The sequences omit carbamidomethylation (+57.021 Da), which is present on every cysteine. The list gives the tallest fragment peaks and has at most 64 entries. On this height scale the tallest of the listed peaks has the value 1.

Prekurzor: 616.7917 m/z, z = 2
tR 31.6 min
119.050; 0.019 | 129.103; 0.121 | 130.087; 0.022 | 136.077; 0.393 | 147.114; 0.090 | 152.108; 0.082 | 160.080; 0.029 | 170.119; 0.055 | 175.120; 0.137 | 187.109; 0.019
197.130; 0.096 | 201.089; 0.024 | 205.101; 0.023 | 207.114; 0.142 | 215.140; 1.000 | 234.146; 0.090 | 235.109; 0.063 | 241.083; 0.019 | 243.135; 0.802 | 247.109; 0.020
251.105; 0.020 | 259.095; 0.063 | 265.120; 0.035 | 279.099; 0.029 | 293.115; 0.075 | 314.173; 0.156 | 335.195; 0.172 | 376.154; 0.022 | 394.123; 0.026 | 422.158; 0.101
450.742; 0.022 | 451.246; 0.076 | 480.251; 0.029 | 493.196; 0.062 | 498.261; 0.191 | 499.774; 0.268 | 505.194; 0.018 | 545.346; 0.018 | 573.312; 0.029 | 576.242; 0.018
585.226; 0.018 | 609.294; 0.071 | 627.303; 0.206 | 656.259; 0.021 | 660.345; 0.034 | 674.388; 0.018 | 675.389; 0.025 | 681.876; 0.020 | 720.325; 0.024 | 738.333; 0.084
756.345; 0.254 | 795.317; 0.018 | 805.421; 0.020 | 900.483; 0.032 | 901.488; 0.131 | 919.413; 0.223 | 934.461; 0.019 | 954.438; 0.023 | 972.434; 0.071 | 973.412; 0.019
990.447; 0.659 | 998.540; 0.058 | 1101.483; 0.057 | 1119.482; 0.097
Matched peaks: 147.114 y1 +K; 234.146 y2 +S; 335.195 y3 +T; 498.261 y4 +Y; 627.303 y5 +E; 756.345 y6 +E; 919.413 y7 +Y; 990.447 y8 +A; 1119.482 y9 +E; 243.135 b2 +LE; 314.173 b3 +A; 129.103 y1-H2O; 130.087 y1-NH3; 480.251 y4-H2O; 609.294 y5-H2O; 738.333 y6-H2O; 972.434 y8-H2O; 973.412 y8-NH3; 1101.483 y9-H2O; 215.140 a2; 201.089 int. EA; 207.114 int. AY-CO; 235.109 int. AY; 241.083 int. EE-H2O; 247.109 int. YT-H2O; 259.095 int. EE; 265.120 int. YT; 293.115 int. YE; 422.158 int. YEE; 493.196 int. EAYE; 585.226 int. YEEY; 136.077 Imm-Y
Candidate: LEAYEEYTSK (confidence 99%)
Theoretical neutral mass: 1231.5608 Da
From protein: Serine/threonine-protein kinase B-raf (BRAF, P15056)
Taxon: Homo sapiens
Neutral mass: 1231.569 Da

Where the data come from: Taxon: Homo sapiens. The method of fragmentation was HCD.